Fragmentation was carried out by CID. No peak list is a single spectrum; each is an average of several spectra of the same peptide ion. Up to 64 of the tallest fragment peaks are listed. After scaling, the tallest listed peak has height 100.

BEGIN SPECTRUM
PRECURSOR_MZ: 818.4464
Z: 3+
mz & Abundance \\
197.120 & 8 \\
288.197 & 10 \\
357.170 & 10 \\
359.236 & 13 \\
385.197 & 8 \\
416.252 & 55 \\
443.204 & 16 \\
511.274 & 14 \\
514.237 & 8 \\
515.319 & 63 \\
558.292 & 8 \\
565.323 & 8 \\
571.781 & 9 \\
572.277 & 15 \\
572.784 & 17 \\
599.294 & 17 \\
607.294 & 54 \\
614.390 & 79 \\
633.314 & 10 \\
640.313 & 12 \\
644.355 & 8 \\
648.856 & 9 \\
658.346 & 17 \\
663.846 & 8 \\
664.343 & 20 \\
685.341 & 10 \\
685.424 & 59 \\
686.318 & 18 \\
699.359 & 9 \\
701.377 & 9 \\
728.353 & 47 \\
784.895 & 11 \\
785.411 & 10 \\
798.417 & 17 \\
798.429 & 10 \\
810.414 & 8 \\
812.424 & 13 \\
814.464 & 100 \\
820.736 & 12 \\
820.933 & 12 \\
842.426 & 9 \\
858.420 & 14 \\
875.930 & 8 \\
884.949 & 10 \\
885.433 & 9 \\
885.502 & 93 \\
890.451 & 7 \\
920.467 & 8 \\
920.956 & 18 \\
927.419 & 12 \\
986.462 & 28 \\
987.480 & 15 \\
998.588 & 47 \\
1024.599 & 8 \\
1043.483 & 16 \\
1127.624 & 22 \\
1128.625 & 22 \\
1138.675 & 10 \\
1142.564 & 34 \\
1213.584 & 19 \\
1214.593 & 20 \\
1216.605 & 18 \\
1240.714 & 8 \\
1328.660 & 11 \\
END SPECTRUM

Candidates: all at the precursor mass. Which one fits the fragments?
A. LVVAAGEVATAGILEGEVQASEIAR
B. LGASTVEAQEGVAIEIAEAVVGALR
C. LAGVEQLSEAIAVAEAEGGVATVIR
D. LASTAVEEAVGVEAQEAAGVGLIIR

B

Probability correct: 0.99
Assigned peaks:
288.20 → y2
359.24 → y3
416.25 → y4
515.32 → y5
614.39 → y6
685.42 → y7
814.46 → y8
885.50 → y9
998.59 → y10
1127.62 → y11
1240.71 → y12
986.46 → b10
1043.48 → b11
1142.56 → b12
1213.58 → b13
511.27 → b6-H2O
640.31 → b7-H2O
812.42 → p-H2O³⁺
357.17 → int EGVA
385.20 → int IAEA
443.20 → int EIAE
987.48 → b10 iso1
1128.63 → y11 iso1
1214.59 → b13 iso1